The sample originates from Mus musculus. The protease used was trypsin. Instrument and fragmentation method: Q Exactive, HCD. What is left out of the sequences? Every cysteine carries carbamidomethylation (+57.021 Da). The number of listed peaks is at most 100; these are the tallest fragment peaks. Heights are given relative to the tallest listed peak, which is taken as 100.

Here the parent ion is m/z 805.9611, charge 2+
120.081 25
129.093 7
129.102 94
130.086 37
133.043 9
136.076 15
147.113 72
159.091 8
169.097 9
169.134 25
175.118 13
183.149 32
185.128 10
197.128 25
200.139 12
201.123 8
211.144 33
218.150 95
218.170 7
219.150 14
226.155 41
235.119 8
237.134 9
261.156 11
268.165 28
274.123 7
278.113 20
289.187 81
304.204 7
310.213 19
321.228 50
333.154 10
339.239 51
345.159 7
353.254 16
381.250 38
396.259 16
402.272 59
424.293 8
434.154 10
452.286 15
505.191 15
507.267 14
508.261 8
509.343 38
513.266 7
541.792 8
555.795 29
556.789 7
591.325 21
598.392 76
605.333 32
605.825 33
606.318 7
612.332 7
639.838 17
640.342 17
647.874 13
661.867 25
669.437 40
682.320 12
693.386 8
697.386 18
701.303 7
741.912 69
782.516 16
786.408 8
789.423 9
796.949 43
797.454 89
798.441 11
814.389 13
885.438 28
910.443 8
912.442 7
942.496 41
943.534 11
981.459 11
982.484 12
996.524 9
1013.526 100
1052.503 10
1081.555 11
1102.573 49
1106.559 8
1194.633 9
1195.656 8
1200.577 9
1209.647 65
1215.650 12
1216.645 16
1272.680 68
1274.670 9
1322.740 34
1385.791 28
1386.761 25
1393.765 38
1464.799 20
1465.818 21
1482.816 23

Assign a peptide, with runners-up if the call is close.
KPIGLCCIAPVLAAK (99%)

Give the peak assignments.
129.10 is y1-H2O, 130.09 is y1-NH3, 133.04 is imm(C(cam)), 147.11 is y1, 169.10 is int AP, 169.13 is int PV-CO, 183.15 is int PI-CO, 185.13 is int IA, 197.13 is int PV, 200.14 is y2-H2O, 201.12 is y2-NH3, 211.14 is int PI, 218.15 is y2, 226.16 is b2, 268.17 is int PIG, 274.12 is int LC, 289.19 is y3, 310.21 is int PVL, 321.23 is b3-H2O, 339.24 is b3, 345.16 is int CIA, 381.25 is int PIGL, 396.26 is b4, 402.27 is y4, 434.15 is int LCC, 452.29 is int PVLAA, 505.19 is int CCIA, 507.27 is b9²⁺, 509.34 is b5, 555.80 is b10²⁺, 598.39 is y6, 605.33 is b11²⁺, 661.87 is b12²⁺, 669.44 is y7, 693.39 is y13²⁺, 697.39 is b13²⁺, 741.91 is y14²⁺, 782.52 is y8, 796.95 is parent-H2O²⁺, 797.45 is parent-NH3²⁺, 942.50 is b8, 1013.53 is b9, 1102.57 is y10, 1209.65 is b11, 1215.65 is y11, 1216.65 is y11 M+1, 1272.68 is y12, 1322.74 is b12, 1393.77 is b13, 1464.80 is b14, 1482.82 is y14

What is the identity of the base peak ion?
The peak at m/z 1013.526 comes from b9, that is, the first 9 residues (KPIGLCCIA), charge 1+.

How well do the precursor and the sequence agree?
Compared with the calculated m/z (805.9597), the error amounts to +1.8 ppm.